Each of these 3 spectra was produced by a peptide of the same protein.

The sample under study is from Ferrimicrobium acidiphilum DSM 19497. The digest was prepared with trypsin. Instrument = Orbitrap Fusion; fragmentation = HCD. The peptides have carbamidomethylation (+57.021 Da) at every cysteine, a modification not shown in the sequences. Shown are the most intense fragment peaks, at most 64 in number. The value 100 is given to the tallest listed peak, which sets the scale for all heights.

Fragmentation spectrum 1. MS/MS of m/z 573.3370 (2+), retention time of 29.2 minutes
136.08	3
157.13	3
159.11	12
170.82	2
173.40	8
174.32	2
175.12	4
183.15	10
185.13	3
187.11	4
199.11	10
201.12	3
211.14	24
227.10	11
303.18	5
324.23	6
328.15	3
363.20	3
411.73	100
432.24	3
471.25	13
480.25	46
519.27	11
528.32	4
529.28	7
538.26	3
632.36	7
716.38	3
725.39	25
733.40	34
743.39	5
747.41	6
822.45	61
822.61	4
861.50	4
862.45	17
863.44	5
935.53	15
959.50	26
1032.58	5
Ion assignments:
ion	m/z
y1+ +R	175.12
y2+ +Q	303.18
y4+ +PE	529.28
y6+ +PV	725.39
y6++	363.20
y7+ +P	822.45
y7++	411.73
y8+ +L	935.53
y9+ +P	1032.58
b2+ +IP	211.14
b3+ +L	324.23
a2+	183.15
int PE-CO	199.11
int PE	227.10
Best candidate: IPLPPVPEQR
Certainty: very strong, 99%
Other possibilities: none

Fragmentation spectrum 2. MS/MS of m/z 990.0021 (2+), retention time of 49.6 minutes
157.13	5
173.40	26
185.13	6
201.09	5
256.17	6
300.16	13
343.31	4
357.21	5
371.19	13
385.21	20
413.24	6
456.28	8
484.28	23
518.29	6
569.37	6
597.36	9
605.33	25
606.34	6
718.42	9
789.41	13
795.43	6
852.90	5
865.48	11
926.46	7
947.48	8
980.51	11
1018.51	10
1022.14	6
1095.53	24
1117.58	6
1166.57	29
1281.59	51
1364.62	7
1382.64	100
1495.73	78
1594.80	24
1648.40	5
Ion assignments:
ion	m/z
y4+	518.29
y5+ +S	605.33
y6+ +I	718.42
y7+ +F	865.48
y8+ +D	980.51
y9+ +D	1095.53
y10+ +A	1166.57
y11+ +D	1281.59
y12+ +T	1382.64
y13+ +L	1495.73
y14+ +V	1594.80
b2+ +AI	185.13
b3+ +A	256.17
b4+ +E	385.21
b5+ +V	484.28
b6+ +L	597.36
b8-H2O+	795.43
a2+	157.13
a4+	357.21
a5+	456.28
a6+	569.37
int AE	201.09
int AEV	300.16
int IAEV	413.24
Best candidate: AIAEVLTDADDFISTLER
Certainty: very strong, 99%
Other possibilities: none
Probably mixed in: VHIDPLEGFTETEAAQLVASAGIEEVSR (3+, m/z 990.17): y7+ 789.41, y9+ 947.48, y10+ 1018.51, y11+ 1117.58

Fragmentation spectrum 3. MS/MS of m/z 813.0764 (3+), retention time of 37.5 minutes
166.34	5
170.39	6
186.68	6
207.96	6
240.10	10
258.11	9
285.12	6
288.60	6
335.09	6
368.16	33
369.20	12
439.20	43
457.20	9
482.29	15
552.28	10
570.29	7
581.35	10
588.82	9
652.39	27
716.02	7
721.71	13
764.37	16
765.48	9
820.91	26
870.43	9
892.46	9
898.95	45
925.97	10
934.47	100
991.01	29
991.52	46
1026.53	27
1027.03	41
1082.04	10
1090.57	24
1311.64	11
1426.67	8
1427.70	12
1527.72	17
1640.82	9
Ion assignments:
ion	m/z
y3+ +GHR	369.20
y4+ +L	482.29
y5+ +V	581.35
y6+ +A	652.39
y7+ +I	765.48
y11+	1311.64
y12+ +D	1426.67
y13+ +T	1527.72
y13++	764.37
y14+ +L	1640.82
y14++	820.91
y15++ +V	870.43
y16++ +G	898.95
y17++ +A	934.47
y18++ +I	991.01
y19++ +A	1026.53
y20++ +Q	1090.57
b2+ +EQ	258.11
b4+ +QA	457.20
b5+ +I	570.29
y17-NH3++	925.97
y20-NH3++	1082.04
b2-H2O+	240.10
b3-H2O+	368.16
b4-H2O+	439.20
b5-H2O+	552.28
y18++ isotope	991.52
y19++ isotope	1027.03
Best candidate: EQQAIAGVLTDCEQEIAVLGHR
Certainty: very strong, 99%
Other possibilities: none

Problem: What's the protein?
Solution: EcoKI restriction-modification system protein HsdS (FEAC_14230, A0A0D8FWZ5).

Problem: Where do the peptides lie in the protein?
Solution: IPLPPVPEQR (155-164), AIAEVLTDADDFISTLER (165-182), EQQAIAGVLTDCEQEIAVLGHR (371-392).

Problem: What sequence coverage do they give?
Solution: In residues: 50 of 421, or 12%.